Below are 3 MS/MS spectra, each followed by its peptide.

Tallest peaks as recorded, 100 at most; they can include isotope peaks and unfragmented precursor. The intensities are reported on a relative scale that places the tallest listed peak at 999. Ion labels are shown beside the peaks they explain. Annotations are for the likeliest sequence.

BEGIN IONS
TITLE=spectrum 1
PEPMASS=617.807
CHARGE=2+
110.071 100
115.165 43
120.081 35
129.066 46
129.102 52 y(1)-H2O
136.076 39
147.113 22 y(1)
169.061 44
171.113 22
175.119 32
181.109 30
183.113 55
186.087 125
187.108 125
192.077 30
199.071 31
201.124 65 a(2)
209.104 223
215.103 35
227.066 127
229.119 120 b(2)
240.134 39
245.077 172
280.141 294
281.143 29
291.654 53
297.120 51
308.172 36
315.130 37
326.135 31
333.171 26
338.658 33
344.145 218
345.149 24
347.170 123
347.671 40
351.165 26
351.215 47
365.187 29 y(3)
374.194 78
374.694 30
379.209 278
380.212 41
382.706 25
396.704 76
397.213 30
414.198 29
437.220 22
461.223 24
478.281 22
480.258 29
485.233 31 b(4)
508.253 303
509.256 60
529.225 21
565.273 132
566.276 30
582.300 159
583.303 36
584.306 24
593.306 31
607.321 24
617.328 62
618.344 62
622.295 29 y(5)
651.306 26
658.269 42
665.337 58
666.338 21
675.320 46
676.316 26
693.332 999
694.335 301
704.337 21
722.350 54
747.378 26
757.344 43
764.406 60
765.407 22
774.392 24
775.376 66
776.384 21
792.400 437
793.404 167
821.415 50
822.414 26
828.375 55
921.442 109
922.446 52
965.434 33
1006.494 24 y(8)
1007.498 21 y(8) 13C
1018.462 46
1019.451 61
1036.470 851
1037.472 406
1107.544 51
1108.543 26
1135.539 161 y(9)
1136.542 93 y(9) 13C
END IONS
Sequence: VEQQKEQM(ox)AK [high]
Molecular formula: C50H87N15O19S; Source protein: Cilia- and flagella-associated protein 99 (CFAP99, D6REC4); Organism: Homo sapiens

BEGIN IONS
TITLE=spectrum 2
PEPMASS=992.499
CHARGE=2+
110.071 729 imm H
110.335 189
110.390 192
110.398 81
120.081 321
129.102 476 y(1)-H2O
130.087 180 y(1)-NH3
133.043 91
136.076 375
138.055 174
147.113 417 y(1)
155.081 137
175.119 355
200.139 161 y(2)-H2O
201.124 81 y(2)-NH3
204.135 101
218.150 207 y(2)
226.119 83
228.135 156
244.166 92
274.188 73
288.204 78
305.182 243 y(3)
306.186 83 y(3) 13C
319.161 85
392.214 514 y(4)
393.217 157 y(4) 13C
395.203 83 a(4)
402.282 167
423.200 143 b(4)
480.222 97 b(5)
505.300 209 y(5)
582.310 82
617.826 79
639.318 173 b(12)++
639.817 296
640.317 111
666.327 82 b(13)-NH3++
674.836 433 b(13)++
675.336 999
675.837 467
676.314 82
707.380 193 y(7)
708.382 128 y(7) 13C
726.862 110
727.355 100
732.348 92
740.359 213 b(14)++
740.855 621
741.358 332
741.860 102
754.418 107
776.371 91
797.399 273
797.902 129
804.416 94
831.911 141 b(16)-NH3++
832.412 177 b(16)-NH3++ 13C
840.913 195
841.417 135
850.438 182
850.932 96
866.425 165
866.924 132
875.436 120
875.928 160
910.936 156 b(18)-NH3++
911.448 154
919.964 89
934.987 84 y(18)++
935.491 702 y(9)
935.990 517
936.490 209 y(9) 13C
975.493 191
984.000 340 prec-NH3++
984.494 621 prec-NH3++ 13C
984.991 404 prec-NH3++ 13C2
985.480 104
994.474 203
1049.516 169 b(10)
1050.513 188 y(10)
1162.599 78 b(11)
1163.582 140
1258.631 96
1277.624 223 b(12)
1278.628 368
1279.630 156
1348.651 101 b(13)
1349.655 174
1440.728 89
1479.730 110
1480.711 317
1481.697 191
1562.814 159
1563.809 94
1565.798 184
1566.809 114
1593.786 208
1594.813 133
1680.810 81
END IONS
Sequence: DGLHGIQRGDIDAMISSAK [very high]
Molecular formula: C82H138N26O29S; Source protein: Laminin subunit alpha-3 (LAMA3, Q16787); Organism: Homo sapiens

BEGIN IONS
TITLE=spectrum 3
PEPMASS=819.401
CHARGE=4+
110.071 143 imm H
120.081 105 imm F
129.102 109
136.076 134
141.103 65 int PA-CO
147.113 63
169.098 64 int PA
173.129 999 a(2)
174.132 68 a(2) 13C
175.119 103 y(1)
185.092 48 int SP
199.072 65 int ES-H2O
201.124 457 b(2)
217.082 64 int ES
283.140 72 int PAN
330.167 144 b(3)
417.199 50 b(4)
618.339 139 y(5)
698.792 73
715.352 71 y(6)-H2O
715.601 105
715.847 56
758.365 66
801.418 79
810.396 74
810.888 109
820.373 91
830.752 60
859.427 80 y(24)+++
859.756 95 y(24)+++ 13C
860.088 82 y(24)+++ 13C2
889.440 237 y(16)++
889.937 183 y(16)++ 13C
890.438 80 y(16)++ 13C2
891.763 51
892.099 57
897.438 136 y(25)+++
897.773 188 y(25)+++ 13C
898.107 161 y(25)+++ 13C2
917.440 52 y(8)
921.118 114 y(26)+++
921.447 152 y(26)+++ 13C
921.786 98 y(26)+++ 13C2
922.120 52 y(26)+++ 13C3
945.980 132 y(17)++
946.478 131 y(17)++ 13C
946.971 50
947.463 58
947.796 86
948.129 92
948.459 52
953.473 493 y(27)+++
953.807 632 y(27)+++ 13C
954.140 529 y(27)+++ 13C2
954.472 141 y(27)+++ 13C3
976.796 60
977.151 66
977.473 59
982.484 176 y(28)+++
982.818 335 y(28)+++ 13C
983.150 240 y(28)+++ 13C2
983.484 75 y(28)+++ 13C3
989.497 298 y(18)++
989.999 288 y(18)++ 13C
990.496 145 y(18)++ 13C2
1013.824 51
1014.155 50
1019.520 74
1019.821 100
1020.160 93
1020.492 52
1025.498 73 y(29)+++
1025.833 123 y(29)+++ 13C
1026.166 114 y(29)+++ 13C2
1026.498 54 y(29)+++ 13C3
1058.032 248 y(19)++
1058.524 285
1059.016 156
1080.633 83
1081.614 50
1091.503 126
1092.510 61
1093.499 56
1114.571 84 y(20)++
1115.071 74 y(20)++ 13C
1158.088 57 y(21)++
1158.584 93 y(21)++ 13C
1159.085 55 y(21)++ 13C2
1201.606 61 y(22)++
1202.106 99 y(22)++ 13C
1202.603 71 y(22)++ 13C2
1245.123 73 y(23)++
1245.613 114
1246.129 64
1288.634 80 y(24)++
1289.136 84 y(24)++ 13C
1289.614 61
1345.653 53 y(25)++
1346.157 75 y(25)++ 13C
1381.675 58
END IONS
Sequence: SLESPANSSSSLHSLGSVSLC(cam)TRPSDFQAPR [very high]
Molecular formula: C136H220N42O50S; Source protein: Tensin-4 (TNS4, Q8IZW8); Organism: Homo sapiens

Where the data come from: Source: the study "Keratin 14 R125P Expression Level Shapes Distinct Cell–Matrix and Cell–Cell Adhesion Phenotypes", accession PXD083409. The sample was sourced from Homo sapiens. Sample conditions: material: integrin adhesion complexes from keratinocytes; time: 72 h culture; extract: DTBP-crosslinked integrin adhesion complex isolation, in-gel trypsin digestion. Proteolysis: trypsin. Spectrometer: Q Exactive HF.